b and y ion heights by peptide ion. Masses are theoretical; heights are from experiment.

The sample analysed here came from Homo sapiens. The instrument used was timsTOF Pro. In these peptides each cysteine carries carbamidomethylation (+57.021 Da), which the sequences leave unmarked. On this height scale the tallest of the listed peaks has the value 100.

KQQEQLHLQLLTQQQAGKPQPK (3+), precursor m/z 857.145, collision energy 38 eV
794.94,100 (b13²⁺)
605.83,87 (y11²⁺)
567.31,78 (b9²⁺)
730.91,77 (b12²⁺)
446.74,74 (b7²⁺)
755.40,72 (b6)
623.85,64 (b10²⁺)
1051.08,63 (b18²⁺)
1093.11,61 (y19²⁺)
654.39,54 (y6)
1163.63,54 (b20²⁺)
725.43,53 (y7)
503.28,51 (b8²⁺)
1005.55,50 (b8)
642.32,50 (b5)
958.52,47 (b16²⁺)
597.37,45 (y5)
923.00,45 (b15²⁺)
257.16,42 (b2)
1210.65,36 (y11)
858.97,33 (b14²⁺)
680.39,32 (b11²⁺)
244.17,30 (y2)
469.28,25 (y4)
853.49,23 (y8)
981.55,23 (y9)
1157.14,21 (y20²⁺)
1359.77,20 (b11)
514.26,15 (b4)
892.46,11 (b7)
1246.69,10 (b10)

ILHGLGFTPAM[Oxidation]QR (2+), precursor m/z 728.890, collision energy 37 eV
364.23,100 (b3)
618.30,65 (y5)
450.21,62 (y3)
534.34,60 (b5)
839.48,52 (b8)
719.35,51 (y6)
1093.55,44 (y10)
923.44,39 (y8)
1230.60,33 (y11)
421.26,23 (b4)
866.42,23 (y7)
591.36,21 (b6)
521.25,10 (y4)
738.43,10 (b7)
1036.52,10 (y9)

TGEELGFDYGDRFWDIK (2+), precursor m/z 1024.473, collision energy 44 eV
375.22,100 (y3)
260.20,81 (y2)
288.12,81 (b3)
864.47,79 (y6)
417.16,57 (b4)
1199.58,57 (y9)
1036.52,56 (y8)
708.37,52 (y5)
734.34,47 (b7)
979.50,35 (y7)
849.36,34 (b8)
530.25,25 (b5)
587.27,22 (b6)
1184.47,20 (b11)
1518.70,20 (y12)

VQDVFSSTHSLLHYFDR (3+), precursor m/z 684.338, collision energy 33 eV
594.30,100 (y9²⁺)
600.28,64 (y4)
850.42,57 (y6)
731.86,55 (y12²⁺)
688.34,50 (y11²⁺)
343.16,50 (b3)
369.17,48 (y5²⁺)
737.34,44 (y5)
963.50,44 (y7)
290.15,39 (y2)
805.39,38 (y13²⁺)
228.13,37 (b2)
912.44,33 (y15²⁺)
425.71,32 (y6²⁺)
1201.58,32 (b11)
525.77,31 (y8²⁺)
219.11,28 (y3²⁺)
437.21,28 (y3)
644.83,27 (y10²⁺)
726.37,26 (b13²⁺)
601.30,25 (b11²⁺)
854.93,24 (y14²⁺)
1050.54,23 (y8)
976.47,21 (y16²⁺)
442.23,18 (b4)
1187.60,17 (y9)
676.33,15 (b6)
1288.64,5 (y10)
1375.68,5 (y11)

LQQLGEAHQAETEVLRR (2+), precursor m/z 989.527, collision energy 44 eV
1005.51,100 (b9)
973.54,84 (y8)
540.31,68 (b5)
740.39,53 (b7)
902.51,50 (y7)
773.46,49 (y6)
1101.60,31 (y9)
669.36,12 (b6)
877.45,12 (b8)

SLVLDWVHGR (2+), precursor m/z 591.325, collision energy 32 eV
769.37,100 (y6)
468.27,98 (y4)
882.46,53 (y7)
654.35,49 (y5)
369.20,43 (y3)
981.53,42 (y8)
300.19,40 (b3)
714.38,35 (b6)
528.30,30 (b5)
813.45,20 (b7)
232.14,19 (y2)
1094.61,9 (y9)

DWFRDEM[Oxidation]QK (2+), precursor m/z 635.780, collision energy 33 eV
605.28,100 (b4)
449.18,93 (b3)
422.21,77 (y3)
849.35,65 (b6)
551.25,55 (y4)
996.39,53 (b7)
666.28,52 (y5)
275.17,39 (y2)
720.31,34 (b5)
969.45,22 (y7)
822.38,21 (y6)
1124.45,9 (b8)

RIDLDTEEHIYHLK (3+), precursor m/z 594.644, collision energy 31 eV
555.26,100 (b9²⁺)
613.33,97 (b5)
560.32,84 (y4)
756.87,74 (y12²⁺)
843.42,73 (b7)
585.30,62 (y9²⁺)
1222.61,59 (b10)
673.40,59 (y5)
498.30,44 (b4)
611.81,42 (b10²⁺)
693.34,34 (b11²⁺)
972.46,34 (b8)
397.26,22 (y3)
1385.67,22 (b11)
761.87,19 (b12²⁺)
810.46,9 (y6)

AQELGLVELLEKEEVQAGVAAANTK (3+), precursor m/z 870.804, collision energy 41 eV
840.45,100 (b8)
442.23,89 (b4)
1085.09,79 (y21²⁺)
1000.04,76 (y19²⁺)
726.90,75 (b13²⁺)
802.44,74 (y9)
575.31,72 (y6)
1141.63,72 (y22²⁺)
465.75,68 (y10²⁺)
504.28,68 (y5)
433.24,59 (y4)
499.25,49 (b5)
362.20,45 (y3)
674.38,36 (y7)
731.40,36 (y8)
329.15,34 (b3)
1206.16,34 (y23²⁺)

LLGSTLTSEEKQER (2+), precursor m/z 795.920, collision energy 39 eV
1006.48,100 (y8)
905.43,74 (y7)
585.36,66 (b6)
686.41,64 (b7)
432.22,58 (y3)
560.32,49 (y4)
472.28,48 (b5)
227.18,46 (b2)
1364.67,46 (y12)
902.48,40 (b9)
1220.61,38 (y10)
1307.64,33 (y11)
284.20,27 (b3)
371.23,27 (b4)
1119.56,27 (y9)
818.40,24 (y6)
689.36,10 (y5)
1477.75,8 (y13)

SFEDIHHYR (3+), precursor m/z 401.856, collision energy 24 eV
475.24,100 (y3)
306.65,80 (y4²⁺)
363.20,64 (y5²⁺)
238.12,55 (y3²⁺)
485.23,53 (y7²⁺)
612.30,47 (y4)
840.41,45 (y6)
725.38,43 (y5)
420.71,40 (y6²⁺)
558.76,37 (y8²⁺)
969.45,18 (y7)
338.18,11 (y2)

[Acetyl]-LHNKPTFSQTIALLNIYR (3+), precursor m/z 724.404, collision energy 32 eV
917.51,100 (b16²⁺)
862.51,96 (y7)
655.35,84 (b11²⁺)
1076.65,72 (y9)
747.41,70 (b13²⁺)
598.81,69 (b10²⁺)
565.31,68 (y4)
791.48,68 (y6)
678.39,67 (y5)
1196.61,64 (b10)
690.87,60 (b12²⁺)
632.35,59 (b5)
338.18,57 (y2)
484.25,56 (b8²⁺)
975.60,53 (y8)
548.28,52 (b9²⁺)
440.74,49 (b7²⁺)
803.95,48 (b14²⁺)
733.40,41 (b6)
535.30,39 (b4)
407.20,32 (b3)
1095.56,28 (b9)
880.47,21 (b7)
1204.70,18 (y10)
1291.74,9 (y11)